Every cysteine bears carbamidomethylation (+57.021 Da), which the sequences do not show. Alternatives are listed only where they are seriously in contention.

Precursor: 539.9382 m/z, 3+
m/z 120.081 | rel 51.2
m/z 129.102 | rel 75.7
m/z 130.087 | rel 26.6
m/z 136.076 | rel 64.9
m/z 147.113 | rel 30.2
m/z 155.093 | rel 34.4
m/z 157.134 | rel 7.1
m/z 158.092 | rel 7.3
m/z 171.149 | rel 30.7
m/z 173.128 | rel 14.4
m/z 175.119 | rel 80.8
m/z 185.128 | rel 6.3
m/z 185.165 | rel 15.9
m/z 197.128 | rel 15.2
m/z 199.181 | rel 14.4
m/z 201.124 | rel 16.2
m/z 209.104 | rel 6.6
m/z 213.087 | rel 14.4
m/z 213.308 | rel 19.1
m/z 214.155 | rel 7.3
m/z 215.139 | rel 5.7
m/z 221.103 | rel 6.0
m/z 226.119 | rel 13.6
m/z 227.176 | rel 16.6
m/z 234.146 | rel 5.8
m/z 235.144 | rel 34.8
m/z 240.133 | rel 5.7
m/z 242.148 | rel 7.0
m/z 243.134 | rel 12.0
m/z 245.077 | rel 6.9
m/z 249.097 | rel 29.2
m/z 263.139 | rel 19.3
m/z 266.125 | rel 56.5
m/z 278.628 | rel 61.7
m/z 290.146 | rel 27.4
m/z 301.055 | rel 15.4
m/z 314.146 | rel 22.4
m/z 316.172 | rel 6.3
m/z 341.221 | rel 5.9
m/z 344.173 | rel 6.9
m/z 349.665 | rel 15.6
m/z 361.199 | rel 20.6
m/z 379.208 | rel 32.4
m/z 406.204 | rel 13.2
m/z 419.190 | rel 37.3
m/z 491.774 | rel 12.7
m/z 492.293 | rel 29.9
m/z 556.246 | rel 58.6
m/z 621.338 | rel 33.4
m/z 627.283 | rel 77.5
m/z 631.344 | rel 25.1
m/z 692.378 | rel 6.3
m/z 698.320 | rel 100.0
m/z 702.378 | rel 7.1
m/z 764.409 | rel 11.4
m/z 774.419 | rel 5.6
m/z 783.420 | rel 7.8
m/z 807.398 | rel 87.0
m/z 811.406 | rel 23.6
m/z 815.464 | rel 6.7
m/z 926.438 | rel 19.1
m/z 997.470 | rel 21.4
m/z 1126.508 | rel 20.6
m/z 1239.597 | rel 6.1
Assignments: 175.119 -> y(1)+; 290.146 -> y(2)+; 419.190 -> y(3)+; 556.246 -> y(4)+; 278.628 -> y(4)++; 627.283 -> y(5)+; 314.146 -> y(5)++; 698.320 -> y(6)+; 349.665 -> y(6)++; 811.406 -> y(7)+; 406.204 -> y(7)++; 926.438 -> y(8)+; 997.470 -> y(9)+; 1126.508 -> y(10)+; 1239.597 -> y(11)+; 266.125 -> b(2)+; 379.208 -> b(3)+; 492.293 -> b(4)+; 621.338 -> b(5)+; 692.378 -> b(6)+; 807.398 -> b(7)+; 158.092 -> y(1)-NH3+; 249.097 -> b(2)-NH3+; 361.199 -> b(3)-H2O+; 157.134 -> internal IA-CO; 185.128 -> internal IA; 199.181 -> internal LL-CO; 209.104 -> internal AH; 214.155 -> internal QL-CO; 215.139 -> internal LE-CO; 227.176 -> internal LL; 242.148 -> internal QL; 243.134 -> internal LE; 245.077 -> internal ED
Match: HQLLEADIAAHEDR - 0.99
Molecular formula: C68H108N22O24 | Theoretical neutral mass: 1616.7907 Da | Share of listed intensity explained: 62% | Bond coverage: 12 of 13 | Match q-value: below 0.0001 | Measured neutral mass: 1616.793 Da

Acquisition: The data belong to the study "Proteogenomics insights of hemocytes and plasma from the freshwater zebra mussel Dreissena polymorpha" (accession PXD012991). Species of origin: Dreissena polymorpha. Protein digestion was performed with trypsin. The spectra were recorded on Q Exactive.